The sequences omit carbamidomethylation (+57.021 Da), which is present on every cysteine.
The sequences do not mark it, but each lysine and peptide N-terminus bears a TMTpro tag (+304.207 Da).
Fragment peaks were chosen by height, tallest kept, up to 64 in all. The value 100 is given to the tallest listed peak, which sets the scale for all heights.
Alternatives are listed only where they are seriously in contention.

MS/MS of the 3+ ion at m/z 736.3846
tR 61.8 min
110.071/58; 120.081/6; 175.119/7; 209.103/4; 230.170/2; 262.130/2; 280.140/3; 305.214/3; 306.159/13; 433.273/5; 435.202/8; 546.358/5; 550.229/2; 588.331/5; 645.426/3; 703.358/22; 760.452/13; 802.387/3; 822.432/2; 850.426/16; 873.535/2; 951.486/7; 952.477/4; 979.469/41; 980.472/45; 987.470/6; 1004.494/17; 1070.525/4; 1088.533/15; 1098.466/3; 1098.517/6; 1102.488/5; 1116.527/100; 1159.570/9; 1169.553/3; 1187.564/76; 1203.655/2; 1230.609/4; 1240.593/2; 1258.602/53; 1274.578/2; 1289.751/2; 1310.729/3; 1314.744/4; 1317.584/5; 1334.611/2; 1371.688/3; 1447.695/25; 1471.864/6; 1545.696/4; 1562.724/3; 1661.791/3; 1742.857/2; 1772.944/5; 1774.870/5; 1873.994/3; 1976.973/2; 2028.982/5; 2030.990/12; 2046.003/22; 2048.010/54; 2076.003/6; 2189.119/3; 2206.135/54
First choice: QLVDISQDNALRDEMR
Chance of being right: 0.99
Modifications: only the fixed ones
Elemental formula: C85[13C]7H156N26[15N]2O32S
Calculated monoisotopic mass: 2206.1337 Da
Error: -0.8 ppm
Matched intensity: 18%
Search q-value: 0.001
Source protein: SH3 domain-binding glutamic acid-rich-like protein 3 (Sh3bgrl3, B2RZ27)
Protein positions: 36-51
Protein's organism: Rattus norvegicus
Measured neutral mass: 2206.132 Da
Peak identities:
110.071/58 none; 120.081/6 none; 175.119/7 y1; 209.103/4 none; 230.170/2 none; 262.130/2 none; 280.140/3 none; 305.214/3 whole tag; 306.159/13 y2; 433.273/5 b1; 435.202/8 y3; 546.358/5 b2; 550.229/2 y4; 588.331/5 none; 645.426/3 b3; 703.358/22 none; 760.452/13 b4; 802.387/3 y6-17; 822.432/2 none; 850.426/16 none; 873.535/2 b5; 951.486/7 none; 952.477/4 none; 979.469/41 none; 980.472/45 none; 987.470/6 y8-17; 1004.494/17 y8; 1070.525/4 none; 1088.533/15 none; 1098.466/3 none; 1098.517/6 none; 1102.488/5 y9-17; 1116.527/100 none; 1159.570/9 none; 1169.553/3 none; 1187.564/76 none; 1203.655/2 b8; 1230.609/4 none; 1240.593/2 none; 1258.602/53 none; 1274.578/2 none; 1289.751/2 none; 1310.729/3 none; 1314.744/4 none; 1317.584/5 y11-17; 1334.611/2 y11; 1371.688/3 none; 1447.695/25 y12; 1471.864/6 none; 1545.696/4 y13-17; 1562.724/3 y13; 1661.791/3 y14; 1742.857/2 none; 1772.944/5 b13; 1774.870/5 y15; 1873.994/3 none; 1976.973/2 none; 2028.982/5 none; 2030.990/12 none; 2046.003/22 none; 2048.010/54 none; 2076.003/6 none; 2189.119/3 none; 2206.135/54 none

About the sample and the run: Organism of origin: Rattus norvegicus. Sample conditions: material: hippocampus; time: aged (70 weeks old at start); tmt mix: ethanol gavage and water gavage rats; fraction: 18. The protein sample was treated with trypsin for digestion. The peptides were measured on Q Exactive HF.